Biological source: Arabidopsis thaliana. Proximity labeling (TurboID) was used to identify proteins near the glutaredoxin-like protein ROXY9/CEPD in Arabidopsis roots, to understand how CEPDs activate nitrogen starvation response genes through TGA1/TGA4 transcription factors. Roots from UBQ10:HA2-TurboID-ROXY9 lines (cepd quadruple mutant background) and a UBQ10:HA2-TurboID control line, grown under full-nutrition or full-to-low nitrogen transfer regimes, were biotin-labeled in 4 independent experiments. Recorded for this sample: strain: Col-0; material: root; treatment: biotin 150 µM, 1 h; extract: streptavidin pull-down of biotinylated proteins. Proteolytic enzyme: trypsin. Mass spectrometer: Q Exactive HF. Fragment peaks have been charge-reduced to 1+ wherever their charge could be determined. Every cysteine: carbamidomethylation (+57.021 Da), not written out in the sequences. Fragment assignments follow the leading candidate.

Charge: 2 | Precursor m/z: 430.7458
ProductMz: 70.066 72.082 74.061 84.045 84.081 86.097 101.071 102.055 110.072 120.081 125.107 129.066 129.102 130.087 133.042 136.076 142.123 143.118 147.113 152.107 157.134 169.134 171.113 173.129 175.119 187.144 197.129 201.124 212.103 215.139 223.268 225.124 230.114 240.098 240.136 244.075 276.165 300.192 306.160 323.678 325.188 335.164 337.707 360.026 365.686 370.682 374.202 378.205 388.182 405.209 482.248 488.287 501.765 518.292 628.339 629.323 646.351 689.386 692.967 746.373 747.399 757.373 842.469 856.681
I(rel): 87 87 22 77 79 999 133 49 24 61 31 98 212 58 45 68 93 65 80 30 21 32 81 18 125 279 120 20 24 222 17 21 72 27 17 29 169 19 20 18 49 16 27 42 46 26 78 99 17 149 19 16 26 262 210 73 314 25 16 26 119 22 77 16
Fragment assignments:
175.119	y1 +R
276.165	y2 +T
405.209	y3 +E
518.292	y4 +L
646.351	y5 +Q
323.678	y5²⁺
747.399	y6 +T
374.202	y6²⁺
215.139	b2 +LT
388.182	y3-NH3
628.339	y5-H2O
629.323	y5-NH3
365.686	y6-NH3²⁺
197.129	b2-H2O
325.188	b3-H2O
187.144	a2
212.103	int(TQ-H2O)
230.114	int(TQ)
74.061	imm(T)
84.045	imm(E-H2O)
86.097	imm(L/I)
101.071	imm(Q)
102.055	imm(E)
Suggested sequence: LTQLETR, secure, 99%
Formula: C36H65N11O13
Error: +0.8 ppm
Bonds covered: 6 of 6
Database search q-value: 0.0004
Neutral mass: 859.477 Da